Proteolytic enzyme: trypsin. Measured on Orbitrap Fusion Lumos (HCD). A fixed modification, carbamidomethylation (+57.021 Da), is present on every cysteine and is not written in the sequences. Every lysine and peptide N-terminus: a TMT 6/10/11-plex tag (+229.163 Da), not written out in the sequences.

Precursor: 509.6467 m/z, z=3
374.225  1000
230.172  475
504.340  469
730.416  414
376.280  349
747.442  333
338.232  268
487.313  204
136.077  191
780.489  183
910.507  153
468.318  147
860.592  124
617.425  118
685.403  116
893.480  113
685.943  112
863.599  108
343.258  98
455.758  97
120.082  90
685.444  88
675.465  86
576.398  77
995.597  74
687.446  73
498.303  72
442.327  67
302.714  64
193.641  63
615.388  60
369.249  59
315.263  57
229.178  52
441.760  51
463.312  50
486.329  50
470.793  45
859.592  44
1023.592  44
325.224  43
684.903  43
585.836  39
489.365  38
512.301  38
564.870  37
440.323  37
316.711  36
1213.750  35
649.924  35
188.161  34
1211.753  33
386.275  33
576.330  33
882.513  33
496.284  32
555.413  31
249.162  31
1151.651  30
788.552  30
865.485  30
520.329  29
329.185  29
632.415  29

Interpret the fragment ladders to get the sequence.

The precursor m/z of 509.6467 at charge 3+ translates to a neutral mass of 1525.918 Da.

y ladder, starting at 19.018 for water plus a proton, read from the C-terminus:
y1 376.280: +357.262 = K(+229.16)
y2 504.340: +128.060 = Q
y3 617.425: +113.085 = L/I
y4 780.489: +163.064 = Y
Final y -> MH+: 746.44 = possibly C(+57.02) + K(+229.16), after taking off the terminal +229.16

b-ion series, N-terminus onward, starting at 1.007 (a proton):
b1 386.275: +385.268 = R with the terminal +229.16
b3 632.415: +246.140 = possibly F + V
b4 747.442: +115.027 = D
b5 910.507: +163.065 = Y
b6 1023.592: +113.085 = L/I
b7 1151.651: +128.059 = Q
From the last b ion to the whole peptide (MH+ - H2O): 357.26 = K(+229.16)

Sequence with mass gaps: R(246.140 Da)DYLQK. Mass does not tell L from I, so L stands for either.

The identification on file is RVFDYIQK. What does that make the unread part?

246.140 Da is VF, whose residues add up to 246.137.
Peptide mass: 1525.902 Da (calculated).

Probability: 99%
Explained peaks: 376.280 is y1 | 504.340 is y2 | 617.425 is y3 | 780.489 is y4 | 386.275 is b1 | 193.641 is b1++ | 632.415 is b3 | 316.711 is b3++ | 747.442 is b4 | 374.225 is b4++ | 910.507 is b5 | 455.758 is b5++ | 1023.592 is b6 | 512.301 is b6++ | 1151.651 is b7 | 576.330 is b7++ | 486.329 is y2-H2O | 487.313 is y2-NH3 | 468.318 is b2-NH3 | 615.388 is b3-NH3 | 730.416 is b4-NH3 | 893.480 is b5-NH3 | 882.513 is a5 | 995.597 is a6 | 120.082 is imm(F) | 136.077 is imm(Y) | 230.172 is cleaved tag